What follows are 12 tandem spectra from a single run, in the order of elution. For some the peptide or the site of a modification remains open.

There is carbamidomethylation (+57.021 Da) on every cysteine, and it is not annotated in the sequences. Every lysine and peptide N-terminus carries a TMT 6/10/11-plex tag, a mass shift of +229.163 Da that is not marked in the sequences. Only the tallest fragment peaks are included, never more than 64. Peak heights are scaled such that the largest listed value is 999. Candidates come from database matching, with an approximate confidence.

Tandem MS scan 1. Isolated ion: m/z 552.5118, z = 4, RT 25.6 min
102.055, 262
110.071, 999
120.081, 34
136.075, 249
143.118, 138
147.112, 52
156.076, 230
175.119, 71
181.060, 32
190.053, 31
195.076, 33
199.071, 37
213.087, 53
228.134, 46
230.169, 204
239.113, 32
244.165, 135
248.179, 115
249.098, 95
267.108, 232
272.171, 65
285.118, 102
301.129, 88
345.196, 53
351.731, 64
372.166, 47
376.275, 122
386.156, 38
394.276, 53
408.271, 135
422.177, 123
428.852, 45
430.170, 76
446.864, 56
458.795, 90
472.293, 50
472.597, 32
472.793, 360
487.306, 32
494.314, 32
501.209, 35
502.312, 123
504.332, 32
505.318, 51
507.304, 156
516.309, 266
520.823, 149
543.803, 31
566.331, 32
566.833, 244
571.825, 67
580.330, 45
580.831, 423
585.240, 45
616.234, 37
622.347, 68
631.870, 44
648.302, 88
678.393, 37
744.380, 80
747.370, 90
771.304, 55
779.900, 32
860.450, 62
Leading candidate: DKLESEM(ox)EDAYHEH (confidence 99%)
PTMs: oxidation on M7; Taxon: Homo sapiens
Fragment ions:
immonium E	102.06
immonium H	110.07
immonium Y	136.08
y1	156.08
tag ion	230.17
y2-18	267.11
y2	285.12
YH internal	301.13
b1	345.20
b2^2+	351.73
AYH internal	372.17
y6^2+	386.16
b3^2+	408.27
y3	422.18
YHE internal	430.17
b4^2+	472.79
AYHE internal	501.21
b5-18^2+	507.30
b5^2+	516.31
b6-18^2+	571.83
b6^2+	580.83
y4	585.24
y6	771.30

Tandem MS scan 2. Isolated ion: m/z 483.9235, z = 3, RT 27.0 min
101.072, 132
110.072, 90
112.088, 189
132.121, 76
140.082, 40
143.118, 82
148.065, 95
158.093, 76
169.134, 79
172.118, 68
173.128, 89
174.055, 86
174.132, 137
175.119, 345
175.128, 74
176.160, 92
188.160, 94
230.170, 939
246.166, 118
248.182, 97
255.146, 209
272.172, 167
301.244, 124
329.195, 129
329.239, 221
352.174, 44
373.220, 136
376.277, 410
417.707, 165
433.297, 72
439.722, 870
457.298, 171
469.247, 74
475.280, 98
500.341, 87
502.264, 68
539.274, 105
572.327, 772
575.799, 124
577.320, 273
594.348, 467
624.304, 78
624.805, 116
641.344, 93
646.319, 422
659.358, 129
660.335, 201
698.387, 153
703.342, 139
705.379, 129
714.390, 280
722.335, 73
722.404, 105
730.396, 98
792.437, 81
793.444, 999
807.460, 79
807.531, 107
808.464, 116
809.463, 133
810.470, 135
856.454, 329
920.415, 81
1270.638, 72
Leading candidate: VQDSAPVETPR with a sodium ion in place of a proton (+21.982 Da) (unlocalised) (confidence 90%)
Taxon: Homo sapiens
Fragment ions:
immonium Q	101.07
immonium R-17	112.09
y1-17	158.09
y1	175.12
tag ion	230.17
y2-17	255.15
y2	272.17
a1	301.24
b1	329.24
y6-17^2+	352.17
y3	373.22
y8^2+	439.72
b2	457.30
b3	572.33
b4-18	641.34
b4	659.36
y6-17	703.34
b5	730.40

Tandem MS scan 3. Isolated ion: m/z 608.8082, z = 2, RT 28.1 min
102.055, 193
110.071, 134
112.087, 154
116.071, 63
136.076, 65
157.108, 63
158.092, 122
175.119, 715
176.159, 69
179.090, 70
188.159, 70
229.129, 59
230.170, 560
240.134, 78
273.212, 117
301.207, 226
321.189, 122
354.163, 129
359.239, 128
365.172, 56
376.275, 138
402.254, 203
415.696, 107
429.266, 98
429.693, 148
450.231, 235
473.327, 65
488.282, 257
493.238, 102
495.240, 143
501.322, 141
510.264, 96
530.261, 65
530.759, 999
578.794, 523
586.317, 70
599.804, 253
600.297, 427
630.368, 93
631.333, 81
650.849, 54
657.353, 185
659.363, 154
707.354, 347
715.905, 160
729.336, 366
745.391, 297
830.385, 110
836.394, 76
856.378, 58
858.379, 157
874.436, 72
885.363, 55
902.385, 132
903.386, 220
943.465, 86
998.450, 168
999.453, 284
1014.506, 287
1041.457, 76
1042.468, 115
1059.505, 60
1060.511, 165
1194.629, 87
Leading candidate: AQYDELAR with a sodium ion in place of a proton (+21.982 Da); the site is not settled (confidence 90%)
Taxon: Homo sapiens
Fragment ions:
immonium E	102.06
immonium R-17	112.09
immonium Y	136.08
y1-18	157.11
y1-17	158.09
y1	175.12
y2-17	229.13
tag ion	230.17
a1	273.21
b1	301.21
y3	359.24
b2	429.27
y4	488.28
precursor-18^2+	599.80
precursor-17^2+	600.30
b4	729.34
a5	830.39
b5	858.38

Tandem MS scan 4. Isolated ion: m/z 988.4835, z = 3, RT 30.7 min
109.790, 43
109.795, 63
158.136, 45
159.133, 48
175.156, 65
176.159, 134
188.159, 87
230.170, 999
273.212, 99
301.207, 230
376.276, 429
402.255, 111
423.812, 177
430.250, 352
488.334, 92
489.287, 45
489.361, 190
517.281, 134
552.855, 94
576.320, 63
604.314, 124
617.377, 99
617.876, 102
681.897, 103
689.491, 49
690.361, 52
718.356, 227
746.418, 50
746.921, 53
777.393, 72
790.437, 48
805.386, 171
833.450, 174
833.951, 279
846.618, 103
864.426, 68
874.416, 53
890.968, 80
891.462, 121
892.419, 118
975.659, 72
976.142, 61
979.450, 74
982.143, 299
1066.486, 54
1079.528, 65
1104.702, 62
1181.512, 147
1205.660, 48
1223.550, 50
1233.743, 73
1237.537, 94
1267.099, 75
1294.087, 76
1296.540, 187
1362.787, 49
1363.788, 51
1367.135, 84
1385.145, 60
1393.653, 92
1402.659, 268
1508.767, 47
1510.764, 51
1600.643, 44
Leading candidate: AESSNSSSSDDSSEEEEEKLK with an M+2 precursor (confidence 99%)
PTMs: only the fixed ones; Taxon: Homo sapiens
Fragment ions:
tag ion	230.17
a1	273.21
b1	301.21
y1	376.28
a2	402.26
y3^2+	423.81
b2	430.25
y4^2+	488.33
a3	489.29
y2	489.36
b3	517.28
y5^2+	552.86
a4	576.32
b4	604.31
y6^2+	617.38
y6^2+ isotope	617.88
y7^2+	681.90
a5	690.36
b5	718.36
y8^2+	746.42
y8^2+ isotope	746.92
a6	777.39
b6	805.39
y10^2+	833.45
y10^2+ isotope	833.95
y3	846.62
a7	864.43
b7-18	874.42
y11^2+	890.97
y11^2+ isotope	891.46
b7	892.42
y4	975.66
b8	979.45
precursor-17^3+	982.14
b9	1066.49
y5	1104.70
b10	1181.51
y6	1233.74
b11	1296.54
y7	1362.79
y7 isotope	1363.79

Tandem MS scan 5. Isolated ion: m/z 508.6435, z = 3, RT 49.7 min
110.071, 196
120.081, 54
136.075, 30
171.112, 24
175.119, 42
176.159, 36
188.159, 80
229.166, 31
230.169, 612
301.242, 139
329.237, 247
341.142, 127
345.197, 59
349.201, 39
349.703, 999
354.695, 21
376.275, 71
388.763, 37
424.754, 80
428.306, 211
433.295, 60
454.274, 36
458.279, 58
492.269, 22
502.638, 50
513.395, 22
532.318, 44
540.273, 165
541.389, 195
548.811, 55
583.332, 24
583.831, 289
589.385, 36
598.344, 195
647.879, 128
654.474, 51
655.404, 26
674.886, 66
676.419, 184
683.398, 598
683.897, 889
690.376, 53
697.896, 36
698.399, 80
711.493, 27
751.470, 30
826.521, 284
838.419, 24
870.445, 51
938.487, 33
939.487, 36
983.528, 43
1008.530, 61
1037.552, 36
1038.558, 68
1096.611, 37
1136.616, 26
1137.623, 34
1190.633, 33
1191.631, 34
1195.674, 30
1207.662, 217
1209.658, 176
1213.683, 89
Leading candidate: no reliable match

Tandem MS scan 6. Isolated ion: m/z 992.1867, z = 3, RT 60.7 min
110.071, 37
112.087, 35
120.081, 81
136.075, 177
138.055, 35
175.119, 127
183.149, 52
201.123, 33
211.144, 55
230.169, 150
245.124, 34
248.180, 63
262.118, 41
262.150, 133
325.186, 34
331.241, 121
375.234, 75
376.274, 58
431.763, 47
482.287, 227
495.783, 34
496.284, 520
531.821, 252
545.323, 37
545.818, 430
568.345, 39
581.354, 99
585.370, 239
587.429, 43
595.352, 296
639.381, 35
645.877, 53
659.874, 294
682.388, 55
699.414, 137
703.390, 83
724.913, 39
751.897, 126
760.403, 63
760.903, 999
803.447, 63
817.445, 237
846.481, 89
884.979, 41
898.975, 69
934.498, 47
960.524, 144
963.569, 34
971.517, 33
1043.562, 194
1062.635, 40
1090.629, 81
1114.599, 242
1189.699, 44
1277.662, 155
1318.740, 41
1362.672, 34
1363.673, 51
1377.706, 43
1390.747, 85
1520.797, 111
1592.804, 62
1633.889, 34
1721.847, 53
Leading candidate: KGW(diox)EVVESDLYAM(ox)NFNPIISR (confidence 90%)
PTMs: dioxidation on W3 and oxidation on M13; Taxon: Homo sapiens
Fragment ions:
immonium R-17	112.09
immonium F	120.08
immonium Y	136.08
y1	175.12
PI-28 internal	183.15
IS internal	201.12
PI internal	211.14
tag ion	230.17
y2-17	245.12
NF internal	262.12
y2	262.15
NPI internal	325.19
y3	375.23
b3^2+	431.76
b4^2+	496.28
b5^2+	545.82
y5-17	568.35
y5	585.37
b1	587.43
b6^2+	595.35
b7^2+	659.87
y6-17	682.39
y6	699.41
b8^2+	703.39
b9-18^2+	751.90
b9^2+	760.90
b10^2+	817.45
y7	846.48
b11^2+	898.98
b12^2+	934.50
y8	960.52
y9-64	1043.56
a5	1062.64
b5	1090.63
y10-64	1114.60
b6	1189.70
y11-64	1277.66
b7	1318.74
y12-64	1390.75
b9	1520.80
y14-64	1592.80
b10	1633.89
y15-64	1721.85

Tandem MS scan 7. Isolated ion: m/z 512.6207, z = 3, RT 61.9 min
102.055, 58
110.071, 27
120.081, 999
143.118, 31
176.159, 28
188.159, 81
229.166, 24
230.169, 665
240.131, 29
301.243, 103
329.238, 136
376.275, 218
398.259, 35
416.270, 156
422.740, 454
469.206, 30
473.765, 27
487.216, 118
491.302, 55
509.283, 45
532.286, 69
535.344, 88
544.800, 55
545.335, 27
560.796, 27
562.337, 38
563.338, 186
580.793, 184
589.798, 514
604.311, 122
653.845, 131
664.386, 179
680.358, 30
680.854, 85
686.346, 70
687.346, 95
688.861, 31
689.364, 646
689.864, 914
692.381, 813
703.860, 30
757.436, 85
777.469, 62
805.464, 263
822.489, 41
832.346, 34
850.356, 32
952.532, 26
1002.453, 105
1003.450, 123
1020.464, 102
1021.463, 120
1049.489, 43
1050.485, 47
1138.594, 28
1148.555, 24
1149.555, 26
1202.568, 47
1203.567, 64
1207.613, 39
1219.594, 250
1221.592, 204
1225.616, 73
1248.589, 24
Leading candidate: VSFELFADK with a sodium ion in place of a proton (+21.982 Da) (unlocalised) (confidence 90%)
Taxon: Homo sapiens
Fragment ions:
immonium F	120.08
tag ion	230.17
a1	301.24
b1	329.24
y1	376.28
b2-18	398.26
b2	416.27
y2	491.30
a3	535.34
y7^2+	560.80
y3	562.34
b3	563.34
y8^2+	604.31
y4-17	692.38
y5-17	805.46
y5	822.49
y8	1207.61

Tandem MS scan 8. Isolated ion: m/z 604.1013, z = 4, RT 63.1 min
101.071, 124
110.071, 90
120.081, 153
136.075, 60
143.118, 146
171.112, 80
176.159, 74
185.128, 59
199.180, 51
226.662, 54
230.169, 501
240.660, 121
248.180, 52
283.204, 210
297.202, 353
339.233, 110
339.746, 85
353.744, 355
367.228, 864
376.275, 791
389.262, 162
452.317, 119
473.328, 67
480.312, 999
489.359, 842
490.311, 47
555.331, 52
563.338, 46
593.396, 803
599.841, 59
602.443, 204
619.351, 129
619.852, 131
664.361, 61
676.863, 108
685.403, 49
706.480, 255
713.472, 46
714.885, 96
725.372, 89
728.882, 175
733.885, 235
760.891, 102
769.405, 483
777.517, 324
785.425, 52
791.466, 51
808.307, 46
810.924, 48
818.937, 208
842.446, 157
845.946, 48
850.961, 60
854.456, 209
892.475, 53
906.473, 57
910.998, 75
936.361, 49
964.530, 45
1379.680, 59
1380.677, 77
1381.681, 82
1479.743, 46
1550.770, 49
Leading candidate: HILLAVANDEELNQLLK with a sodium ion in place of a proton (+21.982 Da) (unlocalised) (confidence 90%)
Fragment ions:
immonium Q	101.07
immonium H	110.07
AV-28 internal	143.12
AV internal	171.11
LA internal	185.13
tag ion	230.17
b2^2+	240.66
b3^2+	297.20
a1	339.23
b4^2+	353.74
b1	367.23
y1	376.28
b5^2+	389.26
a2	452.32
b2	480.31
y2	489.36
b3	593.40
b9^2+	599.84
y3	602.44
b10^2+	664.36
y9^2+	676.86
b4	706.48
y4-17	713.47
y10-17^2+	725.37
b11^2+	728.88
y10^2+	733.89
y11-17^2+	760.89
y11^2+	769.41
b5	777.52
b12^2+	785.43
y12^2+	818.94
b13^2+	842.45
y13-17^2+	845.95
y13^2+	854.46
b14^2+	906.47
y14^2+	911.00

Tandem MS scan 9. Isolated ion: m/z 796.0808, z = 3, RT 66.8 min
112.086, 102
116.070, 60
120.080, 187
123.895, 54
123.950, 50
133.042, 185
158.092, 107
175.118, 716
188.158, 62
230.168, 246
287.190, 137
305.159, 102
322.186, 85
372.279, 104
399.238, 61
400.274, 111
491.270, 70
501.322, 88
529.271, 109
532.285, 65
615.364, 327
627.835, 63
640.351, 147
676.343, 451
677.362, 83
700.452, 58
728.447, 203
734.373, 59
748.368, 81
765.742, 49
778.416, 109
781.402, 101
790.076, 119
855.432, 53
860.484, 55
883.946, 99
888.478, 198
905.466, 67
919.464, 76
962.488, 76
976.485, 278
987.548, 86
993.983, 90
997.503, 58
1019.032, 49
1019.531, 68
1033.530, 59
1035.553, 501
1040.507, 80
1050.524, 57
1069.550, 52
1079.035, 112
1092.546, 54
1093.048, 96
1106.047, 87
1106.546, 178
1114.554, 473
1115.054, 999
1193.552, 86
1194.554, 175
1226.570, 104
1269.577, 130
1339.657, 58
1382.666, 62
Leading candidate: GITNLCVIGGDGSLTGANLFR + a sodium ion in place of a proton (+21.982 Da) (site open) (confidence 90%)
Fragment ions:
immonium R-17	112.09
immonium F	120.08
immonium C(cam)	133.04
y1-17	158.09
y1	175.12
tag ion	230.17
b1	287.19
y2-17	305.16
y2	322.19
a2	372.28
b2	400.27
b3	501.32
y4-17	532.29
b4	615.36
a5	700.45
b5	728.45
y7	778.42
precursor-18^3+	790.08
a6	860.48
b6	888.48
b7	987.55
y19^2+	993.98
y10	1035.55
y20^2+	1050.52
y13-17	1269.58
y14-17	1382.67

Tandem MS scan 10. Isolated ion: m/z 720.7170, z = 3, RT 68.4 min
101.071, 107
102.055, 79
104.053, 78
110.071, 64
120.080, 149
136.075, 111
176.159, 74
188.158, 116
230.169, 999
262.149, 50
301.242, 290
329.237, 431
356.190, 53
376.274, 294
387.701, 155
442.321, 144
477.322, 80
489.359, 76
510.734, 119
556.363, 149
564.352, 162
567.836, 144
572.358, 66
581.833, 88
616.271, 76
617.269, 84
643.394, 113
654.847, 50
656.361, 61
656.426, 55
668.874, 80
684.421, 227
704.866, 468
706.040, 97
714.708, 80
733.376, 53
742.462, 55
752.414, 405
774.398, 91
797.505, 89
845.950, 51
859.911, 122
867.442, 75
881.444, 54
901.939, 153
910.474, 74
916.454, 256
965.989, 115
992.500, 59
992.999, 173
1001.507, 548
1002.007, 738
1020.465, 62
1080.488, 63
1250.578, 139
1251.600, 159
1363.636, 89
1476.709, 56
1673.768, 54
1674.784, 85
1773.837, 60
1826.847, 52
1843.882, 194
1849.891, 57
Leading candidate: none found

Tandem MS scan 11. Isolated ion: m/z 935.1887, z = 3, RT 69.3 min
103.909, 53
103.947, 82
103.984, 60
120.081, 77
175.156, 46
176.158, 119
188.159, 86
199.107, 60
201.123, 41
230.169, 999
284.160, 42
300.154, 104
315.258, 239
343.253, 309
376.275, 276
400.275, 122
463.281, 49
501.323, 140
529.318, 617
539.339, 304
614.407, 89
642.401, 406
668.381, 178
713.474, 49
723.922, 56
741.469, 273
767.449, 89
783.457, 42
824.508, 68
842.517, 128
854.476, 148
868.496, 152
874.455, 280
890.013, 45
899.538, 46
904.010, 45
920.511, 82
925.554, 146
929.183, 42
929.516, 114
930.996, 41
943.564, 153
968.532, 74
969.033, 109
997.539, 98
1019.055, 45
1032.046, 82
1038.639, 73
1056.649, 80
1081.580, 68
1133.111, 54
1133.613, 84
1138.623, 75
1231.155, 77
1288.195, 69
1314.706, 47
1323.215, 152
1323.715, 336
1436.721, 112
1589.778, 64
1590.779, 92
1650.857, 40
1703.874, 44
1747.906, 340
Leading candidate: LGEIVTTIPTIGFNVETVEYK and a sodium ion in place of a proton (+21.982 Da), position not fixed by the fragments (confidence 90%)
Fragment ions:
immonium F	120.08
PT internal	199.11
VT internal	201.12
tag ion	230.17
GEI internal	300.15
a1	315.26
b1	343.25
y1	376.28
b2	400.28
a3	501.32
b3	529.32
y2	539.34
a4	614.41
b4	642.40
y3	668.38
a5	713.47
b5	741.47
y4	767.45
b6-18	824.51
b6	842.52
y5	868.50
y13^2+	874.46
b7-18	925.55
precursor-18^3+	929.18
precursor-17^3+	929.52
y14^2+	931.00
b7	943.56
y16^2+	1032.05
b8-18	1038.64
b8	1056.65
y17^2+	1081.58
y20^2+	1231.16
y10	1436.72
y12	1650.86
y13	1747.91

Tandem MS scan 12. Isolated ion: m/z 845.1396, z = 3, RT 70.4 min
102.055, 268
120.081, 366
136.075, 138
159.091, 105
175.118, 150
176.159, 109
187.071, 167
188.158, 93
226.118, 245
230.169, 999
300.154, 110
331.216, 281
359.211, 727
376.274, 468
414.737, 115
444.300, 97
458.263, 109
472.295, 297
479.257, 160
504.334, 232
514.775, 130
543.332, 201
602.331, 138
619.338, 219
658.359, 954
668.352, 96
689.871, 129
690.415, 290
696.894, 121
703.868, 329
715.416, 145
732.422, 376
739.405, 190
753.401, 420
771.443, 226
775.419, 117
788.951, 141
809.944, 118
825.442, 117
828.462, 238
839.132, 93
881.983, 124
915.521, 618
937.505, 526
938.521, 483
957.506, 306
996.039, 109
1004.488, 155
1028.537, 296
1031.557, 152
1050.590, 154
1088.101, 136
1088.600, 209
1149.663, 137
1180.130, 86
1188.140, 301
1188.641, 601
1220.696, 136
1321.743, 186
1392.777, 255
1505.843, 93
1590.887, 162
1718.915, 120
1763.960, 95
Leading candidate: not identified

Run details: The sample was taken from Homo sapiens. Proteolysis was carried out with trypsin. Run on Q Exactive, fragmented with HCD.